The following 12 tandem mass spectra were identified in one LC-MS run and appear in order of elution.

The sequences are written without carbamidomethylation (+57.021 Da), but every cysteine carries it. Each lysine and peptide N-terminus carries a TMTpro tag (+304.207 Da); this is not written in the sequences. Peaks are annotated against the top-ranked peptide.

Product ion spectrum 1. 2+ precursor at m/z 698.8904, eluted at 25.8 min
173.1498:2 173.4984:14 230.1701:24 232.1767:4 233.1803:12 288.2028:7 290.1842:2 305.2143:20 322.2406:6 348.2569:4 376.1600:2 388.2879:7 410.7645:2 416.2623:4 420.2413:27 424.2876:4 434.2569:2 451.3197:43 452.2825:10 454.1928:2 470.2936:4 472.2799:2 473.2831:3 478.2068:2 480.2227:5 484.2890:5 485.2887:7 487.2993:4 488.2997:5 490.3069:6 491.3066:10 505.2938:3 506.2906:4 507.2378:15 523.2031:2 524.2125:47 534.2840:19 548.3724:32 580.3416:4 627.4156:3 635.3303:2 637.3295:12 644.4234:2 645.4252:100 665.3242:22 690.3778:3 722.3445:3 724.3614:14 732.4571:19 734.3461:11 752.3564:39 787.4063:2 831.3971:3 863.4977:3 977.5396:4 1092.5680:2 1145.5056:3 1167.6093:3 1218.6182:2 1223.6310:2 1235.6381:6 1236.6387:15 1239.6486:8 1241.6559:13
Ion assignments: y1 (451.3197); y2 (548.3724); y3 (645.4252); y4 (732.4571); y5 (863.4977); y6 (977.5396); b1 (420.2413); b2 (534.2840); b3 (665.3242); b4 (752.3564); y3-H2O (627.4156); b4-H2O (734.3461); b5-H2O (831.3971); a2 (506.2906); a3 (637.3295); a4 (724.3614); prec-NH3²⁺ (690.3778); tag ion (305.2143)
Putative peptide: DNMSPPK (99%)
Monoisotopic mass: 1395.7677 Da
Error: -1.1 ppm
Intensity explained: 56%
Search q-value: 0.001
Measured neutral mass: 1395.766 Da

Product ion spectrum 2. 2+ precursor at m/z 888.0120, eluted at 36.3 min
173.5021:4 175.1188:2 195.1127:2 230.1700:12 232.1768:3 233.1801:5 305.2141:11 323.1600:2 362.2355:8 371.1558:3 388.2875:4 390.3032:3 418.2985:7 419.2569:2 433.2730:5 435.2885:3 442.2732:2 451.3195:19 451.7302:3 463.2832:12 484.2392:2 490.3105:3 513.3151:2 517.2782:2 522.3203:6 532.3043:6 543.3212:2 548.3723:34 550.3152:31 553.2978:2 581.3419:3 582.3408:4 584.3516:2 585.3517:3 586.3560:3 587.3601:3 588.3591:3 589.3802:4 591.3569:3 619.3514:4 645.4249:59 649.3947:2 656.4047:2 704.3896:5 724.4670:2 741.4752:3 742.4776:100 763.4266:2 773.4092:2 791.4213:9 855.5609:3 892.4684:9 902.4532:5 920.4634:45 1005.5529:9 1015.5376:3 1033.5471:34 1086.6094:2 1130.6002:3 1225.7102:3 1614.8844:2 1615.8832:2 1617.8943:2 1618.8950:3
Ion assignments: y1 (451.3195); y2 (548.3723); y3 (645.4249); y4 (742.4776); y5 (855.5609); y9 (1225.7102); b1 (362.2355); b2 (463.2832); b3 (550.3152); b5 (704.3896); b6 (791.4213); b7 (920.4634); b8 (1033.5471); b9 (1130.6002); y4-H2O (724.4670); b3-H2O (532.3043); b6-H2O (773.4092); b7-H2O (902.4532); b8-H2O (1015.5376); a2 (435.2885); a3 (522.3203); a6 (763.4266); a7 (892.4684); a8 (1005.5529); internal PP (195.1127); internal PGSE (371.1558); internal PGSEL (484.2392); tag ion (305.2141)
Putative peptide: GTSPGSELPPPK (99%)
Monoisotopic mass: 1774.0122 Da
Error: -1.5 ppm
Intensity explained: 79%
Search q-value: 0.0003
Measured neutral mass: 1774.009 Da

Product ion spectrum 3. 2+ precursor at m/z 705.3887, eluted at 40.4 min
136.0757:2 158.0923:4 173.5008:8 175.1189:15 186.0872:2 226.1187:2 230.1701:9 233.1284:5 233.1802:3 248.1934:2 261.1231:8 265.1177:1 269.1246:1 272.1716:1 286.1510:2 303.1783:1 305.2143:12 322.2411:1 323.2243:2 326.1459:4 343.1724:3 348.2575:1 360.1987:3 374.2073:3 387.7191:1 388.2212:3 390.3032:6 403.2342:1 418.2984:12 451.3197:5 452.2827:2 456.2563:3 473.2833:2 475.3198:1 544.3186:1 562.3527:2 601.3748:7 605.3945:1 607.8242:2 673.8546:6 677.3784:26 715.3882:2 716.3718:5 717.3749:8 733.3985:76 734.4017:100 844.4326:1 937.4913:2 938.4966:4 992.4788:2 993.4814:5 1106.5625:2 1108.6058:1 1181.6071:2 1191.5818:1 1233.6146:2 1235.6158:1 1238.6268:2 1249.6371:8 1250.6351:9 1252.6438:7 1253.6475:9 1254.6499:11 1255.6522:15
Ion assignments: y1 (175.1189); y2 (303.1783); y3 (360.1987); y4 (473.2833); y6 (733.3985); y9 (992.4788); b1 (418.2984); b2 (475.3198); b3 (562.3527); b4 (677.3784); b6 (937.4913); y1-NH3 (158.0923); y2-NH3 (286.1510); y3-NH3 (343.1724); y4-NH3 (456.2563); y6-NH3 (716.3718); a1 (390.3032); internal PYL (374.2073); immonium Y (136.0757); tag ion (305.2143)
Putative peptide: IGSDPYLGQR (99%)
Monoisotopic mass: 1408.7635 Da
Error: -0.5 ppm
Intensity explained: 40%
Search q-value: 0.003
Measured neutral mass: 1408.763 Da

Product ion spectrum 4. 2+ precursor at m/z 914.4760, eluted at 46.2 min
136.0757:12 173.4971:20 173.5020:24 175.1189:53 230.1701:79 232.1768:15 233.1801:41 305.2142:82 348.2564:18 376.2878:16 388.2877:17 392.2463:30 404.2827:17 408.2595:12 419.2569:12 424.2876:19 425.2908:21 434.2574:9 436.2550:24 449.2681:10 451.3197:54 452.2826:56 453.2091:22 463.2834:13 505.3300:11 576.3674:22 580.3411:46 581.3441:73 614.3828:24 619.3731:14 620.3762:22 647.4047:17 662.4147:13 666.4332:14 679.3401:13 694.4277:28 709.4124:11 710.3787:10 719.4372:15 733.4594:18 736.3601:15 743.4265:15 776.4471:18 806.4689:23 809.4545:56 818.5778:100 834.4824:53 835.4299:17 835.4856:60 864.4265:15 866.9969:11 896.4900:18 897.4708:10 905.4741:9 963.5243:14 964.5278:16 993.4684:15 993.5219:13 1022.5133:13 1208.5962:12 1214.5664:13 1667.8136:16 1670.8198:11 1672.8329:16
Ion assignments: y1 (451.3197); y2 (614.3828); y3 (743.4265); y5 (993.5219); b1 (436.2550); b3 (679.3401); b4 (736.3601); b5 (835.4299); b8 (1214.5664); a1 (408.2595); prec-H2O²⁺ (905.4741); immonium Y (136.0757); tag ion (305.2142)
Putative peptide: MNEGVSYEYK (90%)
Monoisotopic mass: 1826.9370 Da
Error: +0.3 ppm
Intensity explained: 19%
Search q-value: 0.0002
Measured neutral mass: 1826.937 Da
Another precursor seems to contribute: SLDEDEPPPSPLAR, charge 2, m/z 913.98; its peaks: y1 (175.1189); b2 (505.3300); y8 (834.4824); b5 (864.4265); y9 (963.5243); b6 (993.4684)

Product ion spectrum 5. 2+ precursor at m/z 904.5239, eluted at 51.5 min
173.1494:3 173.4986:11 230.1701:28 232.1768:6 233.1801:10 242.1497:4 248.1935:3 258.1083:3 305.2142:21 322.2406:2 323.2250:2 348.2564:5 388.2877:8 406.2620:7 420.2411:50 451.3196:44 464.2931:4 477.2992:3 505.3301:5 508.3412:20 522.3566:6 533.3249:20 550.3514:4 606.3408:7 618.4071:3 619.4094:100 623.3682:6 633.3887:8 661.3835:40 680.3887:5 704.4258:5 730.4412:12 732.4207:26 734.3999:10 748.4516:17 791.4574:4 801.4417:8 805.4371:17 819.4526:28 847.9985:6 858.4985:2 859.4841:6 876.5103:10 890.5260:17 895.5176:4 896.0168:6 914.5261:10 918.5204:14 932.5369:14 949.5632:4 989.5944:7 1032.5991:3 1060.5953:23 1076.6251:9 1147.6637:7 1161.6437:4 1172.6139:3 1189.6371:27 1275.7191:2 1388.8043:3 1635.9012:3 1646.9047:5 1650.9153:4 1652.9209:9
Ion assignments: y1 (451.3196); y2 (522.3566); y3 (619.4094); y4 (748.4516); y5 (876.5103); y6 (989.5944); y7 (1076.6251); y8 (1147.6637); y9 (1275.7191); y10 (1388.8043); b1 (420.2411); b2 (533.3249); b3 (661.3835); b4 (732.4207); b5 (819.4526); b6 (932.5369); b7 (1060.5953); b8 (1189.6371); y4-H2O (730.4412); y5-H2O (858.4985); y5-NH3 (859.4841); b5-H2O (801.4417); b6-H2O (914.5261); b8-NH3 (1172.6139); a2 (505.3301); a3 (633.3887); a4 (704.4258); a5 (791.4574); a7 (1032.5991); a8 (1161.6437); prec-H2O²⁺ (895.5176); prec-NH3²⁺ (896.0168); internal LQ (242.1497); internal QE (258.1083); tag ion (305.2142)
Putative peptide: DLQASLQEPAK (99%)
Monoisotopic mass: 1807.0337 Da
Error: -0.2 ppm
Intensity explained: 70%
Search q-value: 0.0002
Measured neutral mass: 1807.033 Da

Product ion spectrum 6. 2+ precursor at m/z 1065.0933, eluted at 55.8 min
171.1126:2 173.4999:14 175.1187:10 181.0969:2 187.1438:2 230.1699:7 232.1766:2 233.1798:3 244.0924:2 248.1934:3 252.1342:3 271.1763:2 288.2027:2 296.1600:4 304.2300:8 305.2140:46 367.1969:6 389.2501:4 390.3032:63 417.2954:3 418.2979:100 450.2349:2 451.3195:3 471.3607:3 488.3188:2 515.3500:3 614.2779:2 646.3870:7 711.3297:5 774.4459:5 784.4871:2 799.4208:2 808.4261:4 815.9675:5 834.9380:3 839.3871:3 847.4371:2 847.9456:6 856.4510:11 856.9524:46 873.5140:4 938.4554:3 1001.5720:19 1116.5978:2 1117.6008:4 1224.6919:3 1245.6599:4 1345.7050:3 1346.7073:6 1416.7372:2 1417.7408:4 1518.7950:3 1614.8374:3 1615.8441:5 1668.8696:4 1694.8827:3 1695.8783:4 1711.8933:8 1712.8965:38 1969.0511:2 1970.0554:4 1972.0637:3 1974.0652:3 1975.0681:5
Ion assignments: y1 (175.1187); y2 (288.2027); y3 (389.2501); y4 (488.3188); y6 (646.3870); y7 (774.4459); y8 (873.5140); y9 (1001.5720); y10 (1116.5978); y12 (1345.7050); y13 (1416.7372); y15 (1614.8374); y16 (1711.8933); y16²⁺ (856.4510); b1 (418.2979); b2 (515.3500); b5 (784.4871); y2-NH3 (271.1763); y16-NH3 (1694.8827); y16-NH3²⁺ (847.9456); a1 (390.3032); internal QD (244.0924); internal PPT (296.1600); internal PPTA (367.1969); internal PTATQD (614.2779); tag ion (305.2140); y15+i (1615.8441); y16-NH3+i (1695.8783)
Putative peptide: LPPTATQDQVQGTVTIR (99%)
Monoisotopic mass: 2128.1813 Da
Error: -4.3 ppm
Intensity explained: 61%
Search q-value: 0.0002
Measured neutral mass: 2128.172 Da

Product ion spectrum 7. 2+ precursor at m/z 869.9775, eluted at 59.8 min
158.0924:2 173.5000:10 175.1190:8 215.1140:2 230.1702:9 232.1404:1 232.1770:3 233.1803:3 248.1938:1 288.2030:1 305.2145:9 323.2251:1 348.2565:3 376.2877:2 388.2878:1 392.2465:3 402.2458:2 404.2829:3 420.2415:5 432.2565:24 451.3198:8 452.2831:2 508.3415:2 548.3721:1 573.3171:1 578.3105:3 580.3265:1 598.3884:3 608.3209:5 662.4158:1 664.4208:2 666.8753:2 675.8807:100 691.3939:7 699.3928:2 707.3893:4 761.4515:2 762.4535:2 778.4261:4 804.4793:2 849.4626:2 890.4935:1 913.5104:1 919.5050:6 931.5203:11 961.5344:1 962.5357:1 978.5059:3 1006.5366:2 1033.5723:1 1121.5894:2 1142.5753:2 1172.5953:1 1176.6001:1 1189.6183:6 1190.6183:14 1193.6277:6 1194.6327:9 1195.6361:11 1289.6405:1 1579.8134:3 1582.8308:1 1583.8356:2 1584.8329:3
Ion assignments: y1 (451.3198); y2 (598.3884); y3 (761.4515); y4 (890.4935); y5 (961.5344); b1 (392.2465); b3 (608.3209); b4 (707.3893); b5 (778.4261); b6 (849.4626); b7 (978.5059); a3 (580.3265); tag ion (305.2145); y5+i (962.5357)
Putative peptide: SSEVAAEYFK (90%)
Monoisotopic mass: 1737.9434 Da
Error: -1.7 ppm
Intensity explained: 14%
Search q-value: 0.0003
Measured neutral mass: 1737.940 Da

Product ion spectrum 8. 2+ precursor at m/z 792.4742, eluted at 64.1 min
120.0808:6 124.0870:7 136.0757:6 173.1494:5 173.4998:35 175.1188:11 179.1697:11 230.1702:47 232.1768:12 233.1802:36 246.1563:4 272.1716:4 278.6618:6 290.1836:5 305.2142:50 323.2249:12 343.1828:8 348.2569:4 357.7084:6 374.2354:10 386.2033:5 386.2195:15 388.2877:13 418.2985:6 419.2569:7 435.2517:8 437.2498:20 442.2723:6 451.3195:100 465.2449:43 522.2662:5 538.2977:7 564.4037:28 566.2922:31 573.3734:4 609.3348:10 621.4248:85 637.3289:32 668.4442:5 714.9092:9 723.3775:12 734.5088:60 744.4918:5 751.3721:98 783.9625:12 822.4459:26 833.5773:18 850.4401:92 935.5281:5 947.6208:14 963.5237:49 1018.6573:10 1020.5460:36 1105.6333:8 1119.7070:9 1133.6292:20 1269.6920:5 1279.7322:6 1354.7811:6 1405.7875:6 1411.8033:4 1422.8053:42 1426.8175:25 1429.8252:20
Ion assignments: y1 (451.3195); y2 (564.4037); y3 (621.4248); y4 (734.5088); y5 (833.5773); y6 (947.6208); y7 (1018.6573); y8 (1119.7070); b1 (465.2449); b2 (566.2922); b3 (637.3289); b4 (751.3721); b5 (850.4401); b6 (963.5237); b7 (1020.5460); b8 (1133.6292); a1 (437.2498); a2 (538.2977); a3 (609.3348); a4 (723.3775); a5 (822.4459); a6 (935.5281); a8 (1105.6333); prec-NH3²⁺ (783.9625); internal TANV (386.2033); tag ion (305.2142)
Putative peptide: CTANVLGLK (99%)
Monoisotopic mass: 1582.9362 Da
Error: -1.5 ppm
Intensity explained: 67%
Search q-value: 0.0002
Measured neutral mass: 1582.934 Da

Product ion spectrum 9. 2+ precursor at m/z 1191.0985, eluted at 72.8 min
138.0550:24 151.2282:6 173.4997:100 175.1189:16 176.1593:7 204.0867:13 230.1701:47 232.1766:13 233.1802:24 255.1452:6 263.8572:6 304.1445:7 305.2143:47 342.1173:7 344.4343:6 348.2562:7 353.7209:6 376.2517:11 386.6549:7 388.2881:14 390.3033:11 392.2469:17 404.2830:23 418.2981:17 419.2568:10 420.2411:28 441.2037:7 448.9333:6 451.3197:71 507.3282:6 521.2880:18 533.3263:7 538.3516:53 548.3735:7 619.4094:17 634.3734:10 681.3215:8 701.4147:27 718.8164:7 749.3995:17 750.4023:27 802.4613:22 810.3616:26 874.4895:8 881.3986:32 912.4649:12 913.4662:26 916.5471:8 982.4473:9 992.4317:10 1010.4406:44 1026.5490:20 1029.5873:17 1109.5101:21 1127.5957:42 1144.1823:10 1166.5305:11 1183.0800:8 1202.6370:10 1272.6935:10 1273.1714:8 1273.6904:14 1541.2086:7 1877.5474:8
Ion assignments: y1 (451.3197); y2 (538.3516); y3 (701.4147); y4 (802.4613); y6 (1029.5873); y8 (1272.6935); b1 (392.2469); b2 (521.2880); b3 (681.3215); b4 (810.3616); b5 (881.3986); b6 (1010.4406); b7 (1109.5101); b8 (1166.5305); b6-H2O (992.4317); a6 (982.4473); tag ion (305.2143); y8+i (1273.6904)
Putative peptide: SECEAEVGWNLTYSK (99%)
Monoisotopic mass: 2380.1866 Da
Error: -1.7 ppm
Intensity explained: 40%
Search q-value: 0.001
Measured neutral mass: 2380.182 Da

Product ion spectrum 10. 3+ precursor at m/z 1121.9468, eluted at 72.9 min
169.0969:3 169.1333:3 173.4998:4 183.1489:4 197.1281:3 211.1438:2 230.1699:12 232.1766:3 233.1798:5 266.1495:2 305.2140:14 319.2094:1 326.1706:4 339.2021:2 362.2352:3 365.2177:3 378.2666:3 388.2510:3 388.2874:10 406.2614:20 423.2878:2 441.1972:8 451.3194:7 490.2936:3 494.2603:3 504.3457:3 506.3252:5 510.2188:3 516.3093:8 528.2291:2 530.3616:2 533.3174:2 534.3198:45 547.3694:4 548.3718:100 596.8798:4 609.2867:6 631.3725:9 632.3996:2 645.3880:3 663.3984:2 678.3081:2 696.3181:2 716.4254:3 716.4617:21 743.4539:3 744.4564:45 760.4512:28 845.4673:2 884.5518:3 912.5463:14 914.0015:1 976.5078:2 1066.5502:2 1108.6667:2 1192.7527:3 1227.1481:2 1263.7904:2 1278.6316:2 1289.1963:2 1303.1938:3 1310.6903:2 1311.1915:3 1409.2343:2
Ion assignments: y1 (451.3194); y2 (548.3718); y3 (663.3984); y4 (760.4512); y5 (1192.7527); y5²⁺ (596.8798); y6 (1263.7904); y6²⁺ (632.3996); y19²⁺ (1310.6903); b1 (406.2614); b2 (534.3198); b3 (631.3725); b4 (744.4564); b6 (912.5463); b8 (1108.6667); y2-H2O (530.3616); y3-H2O (645.3880); b2-H2O (516.3093); a1 (378.2666); a2 (506.3252); a4 (716.4617); a6 (884.5518); internal PA (169.0969); internal PV-CO (169.1333); internal PI-CO (183.1489); internal PV (197.1281); internal PI (211.1438); internal PAP (266.1495); internal PVE (326.1706); internal QPI (339.2021); internal PAPV (365.2177); internal PVED (441.1972); internal PAPVE (494.2603); internal AK (504.3457); internal PVEDS (528.2291); internal PAPVED (609.2867); internal AKPD (716.4254); tag ion (305.2140); y19²⁺+i (1311.1915)
Putative peptide: TQPIPAPVEDSVSNTMEAKPDPK (99%)
Monoisotopic mass: 3362.8213 Da
Error: -0.8 ppm
Intensity explained: 83%
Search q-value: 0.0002
Measured neutral mass: 3362.819 Da

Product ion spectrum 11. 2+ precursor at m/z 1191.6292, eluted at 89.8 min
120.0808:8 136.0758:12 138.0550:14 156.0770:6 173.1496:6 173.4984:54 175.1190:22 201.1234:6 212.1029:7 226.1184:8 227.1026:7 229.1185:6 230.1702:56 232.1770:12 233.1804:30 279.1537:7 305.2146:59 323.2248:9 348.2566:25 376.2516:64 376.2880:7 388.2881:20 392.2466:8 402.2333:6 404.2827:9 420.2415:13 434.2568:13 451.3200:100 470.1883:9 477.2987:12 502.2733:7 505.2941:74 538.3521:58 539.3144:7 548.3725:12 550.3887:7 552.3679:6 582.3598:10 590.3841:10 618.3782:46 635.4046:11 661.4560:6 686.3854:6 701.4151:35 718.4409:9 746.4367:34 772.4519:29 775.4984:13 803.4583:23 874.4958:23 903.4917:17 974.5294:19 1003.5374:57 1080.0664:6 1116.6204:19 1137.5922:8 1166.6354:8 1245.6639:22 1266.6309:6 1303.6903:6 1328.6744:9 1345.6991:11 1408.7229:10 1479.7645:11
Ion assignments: y1 (451.3200); y2 (538.3521); y3 (701.4151); y4 (772.4519); y5 (903.4917); y6 (974.5294); y7 (1137.5922); y8 (1266.6309); b1 (376.2516); b2 (505.2941); b3 (618.3782); b4 (746.4367); b5 (803.4583); b6 (874.4958); b7 (1003.5374); b8 (1116.6204); b9 (1245.6639); b10 (1408.7229); b11 (1479.7645); a1 (348.2566); a2 (477.2987); a3 (590.3841); a4 (718.4409); immonium Y (136.0758); tag ion (305.2146)
Putative peptide: AELQGAEIEYAMAYSK (99%)
Monoisotopic mass: 2381.2434 Da
Error: +0.2 ppm
Intensity explained: 62%
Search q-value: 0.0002
Measured neutral mass: 2381.244 Da

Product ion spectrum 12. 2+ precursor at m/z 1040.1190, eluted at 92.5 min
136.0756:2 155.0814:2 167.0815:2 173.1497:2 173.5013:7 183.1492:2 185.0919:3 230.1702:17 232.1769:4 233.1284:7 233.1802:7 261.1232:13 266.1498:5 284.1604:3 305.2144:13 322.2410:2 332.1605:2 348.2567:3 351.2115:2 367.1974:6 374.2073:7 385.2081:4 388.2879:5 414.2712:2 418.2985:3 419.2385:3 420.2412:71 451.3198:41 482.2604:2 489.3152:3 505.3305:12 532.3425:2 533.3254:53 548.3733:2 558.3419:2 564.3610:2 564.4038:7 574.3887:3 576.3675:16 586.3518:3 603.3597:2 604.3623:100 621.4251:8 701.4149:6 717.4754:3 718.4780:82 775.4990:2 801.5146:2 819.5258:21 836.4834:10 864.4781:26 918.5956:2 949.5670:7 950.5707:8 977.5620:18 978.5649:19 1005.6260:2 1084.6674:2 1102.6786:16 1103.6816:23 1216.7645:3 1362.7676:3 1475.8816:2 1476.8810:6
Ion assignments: y1 (451.3198); y2 (564.4038); y3 (621.4251); y4 (718.4780); y5 (819.5258); y6 (918.5956); y7 (1005.6260); y8 (1102.6786); y11 (1475.8816); b1 (420.2412); b2 (533.3254); b3 (604.3623); b4 (701.4149); b5 (864.4781); b6 (977.5620); y5-H2O (801.5146); y8-H2O (1084.6674); b3-H2O (586.3518); a2 (505.3305); a3 (576.3675); a5 (836.4834); a6 (949.5670); internal PG (155.0814); internal PS-H2O (167.0815); internal PS (185.0919); internal PY-CO (233.1284); internal PY (261.1232); internal PSV-H2O (266.1498); internal PSV (284.1604); internal APY (332.1605); internal PYL (374.2073); internal PSVT (385.2081); internal PSVTP (482.2604); immonium Y (136.0756); tag ion (305.2144); a6+i (950.5707); b6+i (978.5649)
Putative peptide: DLAPYLPSVTPGLK (99%)
Monoisotopic mass: 2078.2273 Da
Error: -1.8 ppm
Intensity explained: 84%
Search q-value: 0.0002
Measured neutral mass: 2078.223 Da

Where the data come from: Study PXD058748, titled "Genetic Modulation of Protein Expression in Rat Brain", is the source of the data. Material from Rattus norvegicus was analysed. Recorded for this sample: material: whole brain. Enzymatic digestion was performed using trypsin. Data were collected with HCD fragmentation on Orbitrap Fusion.